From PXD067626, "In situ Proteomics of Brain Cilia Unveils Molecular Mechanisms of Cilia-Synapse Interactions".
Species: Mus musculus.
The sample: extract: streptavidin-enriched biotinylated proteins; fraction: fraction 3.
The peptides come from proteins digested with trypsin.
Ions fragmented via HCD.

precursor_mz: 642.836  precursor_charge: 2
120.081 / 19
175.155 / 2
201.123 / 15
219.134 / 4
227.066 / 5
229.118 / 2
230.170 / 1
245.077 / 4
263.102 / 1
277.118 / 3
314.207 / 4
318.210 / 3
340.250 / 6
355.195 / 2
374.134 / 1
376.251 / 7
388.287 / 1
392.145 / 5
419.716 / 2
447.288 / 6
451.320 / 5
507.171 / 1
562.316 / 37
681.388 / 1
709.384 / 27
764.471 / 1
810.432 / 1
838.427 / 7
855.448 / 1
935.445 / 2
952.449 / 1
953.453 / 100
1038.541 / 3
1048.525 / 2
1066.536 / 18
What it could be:
1) [TMTpro]-AADFEDLLS, 99%
Explained intensity: 92% | Source protein: Auxilin (Dnajc6, Q80TZ3) | Organism: Mus musculus | Precursor neutral mass: 1283.657 Da
Peak identities: 120.081 = imm(F); 201.123 = y2-H2O; 219.134 = y2; 227.066 = int(ED-H2O); 229.118 = int(DL); 245.077 = int(ED); 263.102 = int(DF); 277.118 = int(FE); 314.207 = y3-H2O; 374.134 = int(DFE-H2O); 376.251 = b1; 392.145 = int(DFE); 447.288 = b2; 507.171 = int(DFED); 562.316 = b3; 681.388 = a4; 709.384 = b4; 810.432 = a5; 838.427 = b5; 935.445 = b6-H2O; 953.453 = b6; 1038.541 = a7; 1048.525 = b7-H2O; 1066.536 = b7